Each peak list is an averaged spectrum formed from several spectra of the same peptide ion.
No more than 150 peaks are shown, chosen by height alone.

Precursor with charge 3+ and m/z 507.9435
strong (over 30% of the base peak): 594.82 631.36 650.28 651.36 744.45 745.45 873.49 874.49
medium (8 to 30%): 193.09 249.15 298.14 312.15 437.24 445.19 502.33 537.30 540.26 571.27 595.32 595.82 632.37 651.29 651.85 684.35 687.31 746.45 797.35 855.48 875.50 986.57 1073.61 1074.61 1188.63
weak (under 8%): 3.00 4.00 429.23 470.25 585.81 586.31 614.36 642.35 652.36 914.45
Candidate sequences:
1. GYLDSLEIEQVKK (confidence 99%)
Mods: none
Elemental formula: C68H112N16O23
Share of listed intensity explained: 81%
Cleavages seen: 8 of 12
From protein: ATP synthase subunit alpha, chloroplastic (atpA, P05022)
Position in protein: 444-456
Taxon: Zea mays
Stretches of unproven order: G1-Y2, Q10-K13
Assigned peaks: 193.09 a2, 429.23 internal LDSL, 437.24 y7^2, 445.19 internal DSLE, 470.25 internal IEQV, 502.33 y4, 537.30 y9^2, 585.81 y10-H2O^2, 586.31 y10-NH3^2, 594.82 y10^2, 595.32 y10^2+i, 595.82 y10^2+2i, 631.36 y5, 632.37 y5+i, 642.35 y11-H2O^2, 651.36 y11^2, 651.85 y11^2+i, 652.36 y11^2+2i, 744.45 y6, 745.45 y6+i, 746.45 y6+2i, 855.48 y7-H2O, 873.49 y7, 874.49 y7+i, 875.50 y7+2i, 986.57 y8, 1073.61 y9, 1074.61 y9+i, 1188.63 y10

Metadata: Derived from Zea mays. Fragmentation technique: CID.